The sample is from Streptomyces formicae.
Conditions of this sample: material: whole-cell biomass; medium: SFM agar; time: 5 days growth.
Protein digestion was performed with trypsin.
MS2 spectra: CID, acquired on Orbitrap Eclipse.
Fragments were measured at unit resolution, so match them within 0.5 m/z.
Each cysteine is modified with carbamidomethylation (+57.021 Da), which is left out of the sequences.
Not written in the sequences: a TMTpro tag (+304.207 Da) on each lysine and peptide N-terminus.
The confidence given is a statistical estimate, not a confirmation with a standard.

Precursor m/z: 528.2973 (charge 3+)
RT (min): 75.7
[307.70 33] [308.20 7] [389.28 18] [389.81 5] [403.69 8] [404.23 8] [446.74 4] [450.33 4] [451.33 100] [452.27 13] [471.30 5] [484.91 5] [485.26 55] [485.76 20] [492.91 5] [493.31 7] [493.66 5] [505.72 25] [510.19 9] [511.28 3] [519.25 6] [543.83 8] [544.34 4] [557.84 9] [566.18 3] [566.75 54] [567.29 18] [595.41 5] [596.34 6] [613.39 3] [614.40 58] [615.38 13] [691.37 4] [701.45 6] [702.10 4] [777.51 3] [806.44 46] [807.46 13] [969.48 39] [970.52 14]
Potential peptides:
#1 VTWDYYK - confident
Molecular formula: C64[13C]14H113N11[15N]4O19 | Error: +0.8 ppm | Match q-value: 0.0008 | Observed mass: 1581.870 Da
Assignments:
[307.70 33](y2++) [308.20 7](?) [389.28 18](y3++) [389.81 5](?) [403.69 8](b4++) [404.23 8](?) [446.74 4](y4++) [450.33 4](?) [451.33 100](y1+) [452.27 13](y1+ isotope) [471.30 5](?) [484.91 5](?) [485.26 55](b5++) [485.76 20](?) [492.91 5](?) [493.31 7](?) [493.66 5](?) [505.72 25](?) [510.19 9](?) [511.28 3](?) [519.25 6](?) [543.83 8](?) [544.34 4](?) [557.84 9](b6-H2O++) [566.18 3](?) [566.75 54](b6++) [567.29 18](?) [595.41 5](?) [596.34 6](y2-H2O+) [613.39 3](?) [614.40 58](y2+) [615.38 13](y2+ isotope) [691.37 4](b3+) [701.45 6](?) [702.10 4](?) [777.51 3](y3+) [806.44 46](b4+) [807.46 13](b4+ isotope) [969.48 39](b5+) [970.52 14](b5+ isotope)